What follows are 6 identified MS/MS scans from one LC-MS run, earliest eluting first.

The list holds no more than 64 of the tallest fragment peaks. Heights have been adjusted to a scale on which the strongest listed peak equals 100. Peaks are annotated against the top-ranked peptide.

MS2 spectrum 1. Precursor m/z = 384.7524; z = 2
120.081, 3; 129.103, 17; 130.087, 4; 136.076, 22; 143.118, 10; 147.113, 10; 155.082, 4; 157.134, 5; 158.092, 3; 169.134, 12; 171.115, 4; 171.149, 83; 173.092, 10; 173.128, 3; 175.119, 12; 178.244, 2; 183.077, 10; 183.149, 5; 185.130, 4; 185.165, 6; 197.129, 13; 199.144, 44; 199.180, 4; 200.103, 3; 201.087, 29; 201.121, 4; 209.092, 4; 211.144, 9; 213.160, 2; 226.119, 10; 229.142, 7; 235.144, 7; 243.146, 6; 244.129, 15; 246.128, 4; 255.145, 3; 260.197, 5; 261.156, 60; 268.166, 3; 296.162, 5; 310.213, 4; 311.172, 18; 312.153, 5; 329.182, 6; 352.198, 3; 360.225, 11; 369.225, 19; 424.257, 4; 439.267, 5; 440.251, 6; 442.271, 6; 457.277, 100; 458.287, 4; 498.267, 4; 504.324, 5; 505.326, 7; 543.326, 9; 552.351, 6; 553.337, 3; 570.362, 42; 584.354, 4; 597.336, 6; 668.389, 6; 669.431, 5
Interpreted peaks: y(1) +K (147.113), y(2) +N (261.156), y(3) +V (360.225), y(4) +P (457.277), y(4) 2+ (229.142), y(5) +I (570.362), y(6) +V (669.431), b(2) +VV (199.144), y(1)-H2O (129.103), y(1)-NH3 (130.087), y(2)-H2O (243.146), y(2)-NH3 (244.129), y(4)-H2O (439.267), y(4)-NH3 (440.251), y(5)-NH3 (553.337), a(2) (171.149), int(PV-CO) (169.134), int(IP-CO) (183.149), int(VI-CO) (185.165), int(PV) (197.129), int(IP) (211.144), int(VI) (213.160), int(VIP) (310.213), int(PVN) (311.172), int(IPVN) (424.257)
Proposed sequence: VVIPVNK, secure, 99%
Modified residues: none | Calculated monoisotopic mass: 767.4905 Da | Matched intensity: 65% | Precursor neutral mass: 767.490 Da

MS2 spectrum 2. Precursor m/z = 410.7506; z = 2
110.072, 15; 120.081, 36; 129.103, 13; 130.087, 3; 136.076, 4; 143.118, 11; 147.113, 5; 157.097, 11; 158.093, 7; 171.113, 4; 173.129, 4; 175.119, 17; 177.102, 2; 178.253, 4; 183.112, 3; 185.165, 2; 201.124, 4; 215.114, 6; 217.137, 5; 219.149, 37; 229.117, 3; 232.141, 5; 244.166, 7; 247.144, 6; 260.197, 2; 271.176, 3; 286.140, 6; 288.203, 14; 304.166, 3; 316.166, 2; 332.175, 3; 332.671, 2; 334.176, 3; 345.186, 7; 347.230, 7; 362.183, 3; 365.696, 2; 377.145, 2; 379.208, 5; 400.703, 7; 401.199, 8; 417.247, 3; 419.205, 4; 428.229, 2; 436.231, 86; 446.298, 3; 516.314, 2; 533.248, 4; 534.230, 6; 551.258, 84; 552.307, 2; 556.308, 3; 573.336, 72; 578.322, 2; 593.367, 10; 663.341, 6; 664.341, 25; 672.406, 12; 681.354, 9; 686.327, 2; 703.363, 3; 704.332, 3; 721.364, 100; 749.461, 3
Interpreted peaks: y(1) +K (147.113), y(2) +L (260.197), y(3) +S (347.230), y(4) +V (446.298), y(5) +F (593.367), y(7) +GV (749.461), y(1)-H2O (129.103), y(1)-NH3 (130.087), Imm-F (120.081)
Proposed sequence: AGVFVSLK, probable, 90%
Modified residues: none | Calculated monoisotopic mass: 819.4854 Da | Matched intensity: 11% | Precursor neutral mass: 819.487 Da
Likely co-fragmented peptide: FVGVELR (2+), giving y(1) (175.119), b(2) (247.144), y(2) (288.203), b(3) (304.166), y(3) (417.247), y(4) (516.314), y(5) (573.336), y(6) (672.406)

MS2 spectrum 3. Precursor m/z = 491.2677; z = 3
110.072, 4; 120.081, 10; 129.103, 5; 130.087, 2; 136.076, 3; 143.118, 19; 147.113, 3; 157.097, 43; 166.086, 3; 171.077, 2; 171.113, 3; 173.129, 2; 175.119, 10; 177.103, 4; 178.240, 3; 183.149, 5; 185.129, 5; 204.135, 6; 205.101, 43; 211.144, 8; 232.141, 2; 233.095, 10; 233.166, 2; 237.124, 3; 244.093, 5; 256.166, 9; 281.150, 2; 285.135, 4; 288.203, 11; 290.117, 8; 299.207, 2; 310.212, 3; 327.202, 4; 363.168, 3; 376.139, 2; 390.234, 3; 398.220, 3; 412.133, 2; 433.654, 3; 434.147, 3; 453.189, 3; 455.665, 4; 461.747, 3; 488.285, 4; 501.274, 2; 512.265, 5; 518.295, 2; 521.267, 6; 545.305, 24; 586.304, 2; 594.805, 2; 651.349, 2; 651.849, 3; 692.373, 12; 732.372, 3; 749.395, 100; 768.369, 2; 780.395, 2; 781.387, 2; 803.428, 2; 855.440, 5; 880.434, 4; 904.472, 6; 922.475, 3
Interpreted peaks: y(1) +K (147.113), y(2) +G (204.135), y(4) +SV (390.234), y(5) +Q (518.295), y(8) +DAV (803.428), y(9) +T (904.472), y(10) 2+ +H (521.267), y(11) 2+ +F (594.805), y(12) 2+ +I (651.349), b(2) +GI (171.113), b(8) (855.440), y(1)-H2O (129.103), y(1)-NH3 (130.087), y(10)-H2O 2+ (512.265), a(2) (143.118), Imm-H (110.072), Imm-F (120.081)
Proposed sequence: GIIFHTDAVQSVGK, secure, 99%
Modified residues: none | Calculated monoisotopic mass: 1470.7831 Da | Matched intensity: 18% | Precursor neutral mass: 1470.781 Da
Likely co-fragmented peptide: TMGFGAEIR (2+), giving y(1) (175.119), b(2) (233.095), y(2) (288.203), b(3) (290.117), y(4) (488.285), y(5) (545.305), y(6) (692.373), y(7) (749.395), y(8) (880.434)

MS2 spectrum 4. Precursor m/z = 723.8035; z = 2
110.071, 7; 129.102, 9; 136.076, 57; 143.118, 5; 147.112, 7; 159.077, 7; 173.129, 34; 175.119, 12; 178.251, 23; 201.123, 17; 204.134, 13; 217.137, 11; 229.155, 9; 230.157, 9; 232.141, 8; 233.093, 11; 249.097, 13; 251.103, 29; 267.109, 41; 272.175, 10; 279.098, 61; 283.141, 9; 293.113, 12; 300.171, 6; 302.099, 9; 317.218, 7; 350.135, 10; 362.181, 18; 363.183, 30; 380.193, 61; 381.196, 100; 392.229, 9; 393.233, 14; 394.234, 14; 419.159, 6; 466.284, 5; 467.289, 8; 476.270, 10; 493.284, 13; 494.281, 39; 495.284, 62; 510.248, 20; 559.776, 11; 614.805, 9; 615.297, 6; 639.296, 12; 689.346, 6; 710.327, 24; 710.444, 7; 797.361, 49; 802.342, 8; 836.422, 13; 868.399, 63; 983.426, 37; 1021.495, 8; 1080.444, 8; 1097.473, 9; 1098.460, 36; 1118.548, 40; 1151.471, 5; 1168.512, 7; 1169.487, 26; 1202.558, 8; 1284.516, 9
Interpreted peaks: y(1) +R (175.119), y(2) +G (232.141), y(3) +M (363.183), y(4) +F (510.248), y(5) +E (639.296), y(6) +A (710.327), y(7) +S (797.361), y(8) +A (868.399), y(9) +D (983.426), y(10) +N (1097.473), y(11) +A (1168.512), b(2) +YD (279.098), b(3) +A (350.135), y(10)-NH3 (1080.444), y(11)-NH3 (1151.471), a(2) (251.103), Imm-Y (136.076)
Proposed sequence: YDANDASAEFMGR, secure, 99%
Modified residues: none | Calculated monoisotopic mass: 1445.5881 Da | Matched intensity: 35% | Precursor neutral mass: 1445.592 Da

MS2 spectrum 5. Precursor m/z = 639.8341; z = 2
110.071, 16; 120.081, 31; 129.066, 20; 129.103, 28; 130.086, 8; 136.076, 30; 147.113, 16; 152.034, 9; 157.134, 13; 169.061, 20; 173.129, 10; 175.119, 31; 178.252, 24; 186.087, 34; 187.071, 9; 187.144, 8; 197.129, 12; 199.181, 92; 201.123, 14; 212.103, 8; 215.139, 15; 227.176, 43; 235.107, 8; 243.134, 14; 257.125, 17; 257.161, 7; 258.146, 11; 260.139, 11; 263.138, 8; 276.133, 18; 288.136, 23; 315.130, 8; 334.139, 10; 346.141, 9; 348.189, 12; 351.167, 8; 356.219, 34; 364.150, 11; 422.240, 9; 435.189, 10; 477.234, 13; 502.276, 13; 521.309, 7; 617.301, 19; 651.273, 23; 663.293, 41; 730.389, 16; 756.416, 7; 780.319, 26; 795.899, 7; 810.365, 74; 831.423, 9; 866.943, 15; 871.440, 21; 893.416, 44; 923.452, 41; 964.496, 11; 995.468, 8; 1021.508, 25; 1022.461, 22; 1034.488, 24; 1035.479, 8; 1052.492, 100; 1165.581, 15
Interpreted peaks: y(1) +K (147.113), y(4) +GSG (348.189), y(5) +E (477.234), y(7) +GE (663.293), y(8) +F (810.365), y(9) +I (923.452), y(10) +E (1052.492), y(11) +I (1165.581), b(2) +II (227.176), b(3) +E (356.219), y(1)-H2O (129.103), y(1)-NH3 (130.086), y(10)-H2O (1034.488), y(10)-NH3 (1035.479), a(2) (199.181), int(GE-H2O) (169.061), int(GE) (187.071), int(IE-CO) (215.139), int(IE) (243.134), int(FGE) (334.139), Imm-F (120.081)
Proposed sequence: IIEIFGEEGSGK, secure, 99%
Modified residues: none | Calculated monoisotopic mass: 1277.6503 Da | Matched intensity: 50% | Precursor neutral mass: 1277.654 Da

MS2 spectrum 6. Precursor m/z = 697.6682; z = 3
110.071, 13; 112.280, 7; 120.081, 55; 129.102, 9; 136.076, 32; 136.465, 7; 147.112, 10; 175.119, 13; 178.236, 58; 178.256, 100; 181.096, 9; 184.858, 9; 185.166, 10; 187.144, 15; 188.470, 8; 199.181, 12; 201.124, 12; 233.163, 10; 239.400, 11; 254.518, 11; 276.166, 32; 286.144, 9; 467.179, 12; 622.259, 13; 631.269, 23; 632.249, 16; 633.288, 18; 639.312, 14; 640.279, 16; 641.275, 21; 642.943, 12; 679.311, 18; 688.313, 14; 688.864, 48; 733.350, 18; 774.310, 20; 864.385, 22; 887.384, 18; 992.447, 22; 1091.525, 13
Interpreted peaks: y(1) +R (175.119), y(2) +T (276.166), y(6) (733.350), y(7) +M (864.385), y(8) +Q (992.447), y(9) +V (1091.525), b(7) (774.310), b(8) +I (887.384), Imm-F (120.081), Imm-Y (136.076)
Proposed sequence: YYDGFGAIIVQMNVEDTR, probable, 90%
Modified residues: none | Calculated monoisotopic mass: 2089.9779 Da | Matched intensity: 31% | Precursor neutral mass: 2089.983 Da

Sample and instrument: Origin (species): Moorella thermoacetica ATCC 39073. The peptides come from proteins digested with trypsin. MS instrument: Orbitrap Fusion Lumos | fragmentation: HCD.